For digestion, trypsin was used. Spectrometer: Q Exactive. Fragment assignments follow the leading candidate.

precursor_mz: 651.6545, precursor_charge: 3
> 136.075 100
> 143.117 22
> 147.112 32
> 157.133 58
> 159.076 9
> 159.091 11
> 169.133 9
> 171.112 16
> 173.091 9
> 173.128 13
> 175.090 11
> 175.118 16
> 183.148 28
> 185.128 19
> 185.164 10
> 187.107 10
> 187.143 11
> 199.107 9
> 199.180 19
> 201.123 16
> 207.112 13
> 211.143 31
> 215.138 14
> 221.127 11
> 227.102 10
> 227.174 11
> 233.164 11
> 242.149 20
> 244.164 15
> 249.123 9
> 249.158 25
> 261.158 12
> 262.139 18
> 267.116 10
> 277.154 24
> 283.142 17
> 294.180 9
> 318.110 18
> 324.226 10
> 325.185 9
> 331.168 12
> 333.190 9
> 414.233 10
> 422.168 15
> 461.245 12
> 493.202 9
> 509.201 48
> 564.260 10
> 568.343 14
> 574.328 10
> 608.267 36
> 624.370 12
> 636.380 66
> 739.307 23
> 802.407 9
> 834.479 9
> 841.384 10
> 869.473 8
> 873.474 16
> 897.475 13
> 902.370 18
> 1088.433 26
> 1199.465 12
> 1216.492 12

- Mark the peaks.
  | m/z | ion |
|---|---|
| 147.112 | y_1+ +K |
| 262.139 | y_2+ +D |
| 422.168 | y_3+ +C[+57.0215] |
| 509.201 | y_4+ +S |
| 608.267 | y_5+ +V |
| 739.307 | y_6+ +M |
| 902.370 | y_7+ +Y |
| 1088.433 | y_9+ +GE |
| 1216.492 | y_10+ +Q |
| 185.128 | b_2+ +AI |
| 242.149 | b_3+ +G |
| 414.233 | b_5+ +AT |
| 624.370 | b_7+ +PL |
| 1199.465 | y_10-NH3+ |
| 157.133 | a_2+ |
| 143.117 | IG-CO internal |
| 171.112 | IG internal |
| 173.091 | AT internal |
| 183.148 | PL-CO internal |
| 187.107 | VS internal |
| 199.107 | TP internal |
| 199.180 | LI-CO internal |
| 211.143 | PL internal |
| 227.174 | LI internal |
| 324.226 | PLI internal |
| 136.075 | Y immonium |

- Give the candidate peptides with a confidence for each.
  - AIGATPLIQGEYMVSC[+57.0215]DK (0.99)